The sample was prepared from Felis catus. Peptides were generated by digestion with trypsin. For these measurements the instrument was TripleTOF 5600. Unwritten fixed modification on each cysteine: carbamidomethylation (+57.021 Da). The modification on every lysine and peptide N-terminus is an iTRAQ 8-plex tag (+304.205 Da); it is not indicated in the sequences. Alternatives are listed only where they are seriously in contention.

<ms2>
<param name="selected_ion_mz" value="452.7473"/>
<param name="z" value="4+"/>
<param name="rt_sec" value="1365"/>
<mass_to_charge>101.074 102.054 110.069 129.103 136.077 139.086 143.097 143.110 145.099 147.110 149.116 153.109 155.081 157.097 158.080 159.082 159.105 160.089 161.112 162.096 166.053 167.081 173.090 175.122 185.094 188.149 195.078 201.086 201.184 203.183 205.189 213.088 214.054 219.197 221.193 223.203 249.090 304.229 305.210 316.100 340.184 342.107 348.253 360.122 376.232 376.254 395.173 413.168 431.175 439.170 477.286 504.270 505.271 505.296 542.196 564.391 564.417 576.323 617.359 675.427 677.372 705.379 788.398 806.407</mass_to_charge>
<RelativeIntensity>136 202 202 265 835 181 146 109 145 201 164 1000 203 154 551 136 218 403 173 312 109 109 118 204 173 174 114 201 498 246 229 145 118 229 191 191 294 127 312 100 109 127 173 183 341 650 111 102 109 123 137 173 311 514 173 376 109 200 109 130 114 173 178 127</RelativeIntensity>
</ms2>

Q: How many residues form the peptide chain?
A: 10 amino acid residues.

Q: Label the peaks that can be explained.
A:
136.08	imm Y
376.25	b1
505.30	b2
576.32	b3
788.40	b5-H2O
348.25	a1
705.38	b4
675.43	y3-NH3
806.41	b5
439.17	internal M(ox)YQ
564.42	y2

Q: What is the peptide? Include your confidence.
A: AEAETM(ox)YQIK
Chance of being right: 98%

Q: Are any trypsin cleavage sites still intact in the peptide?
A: Missed cleavages: none.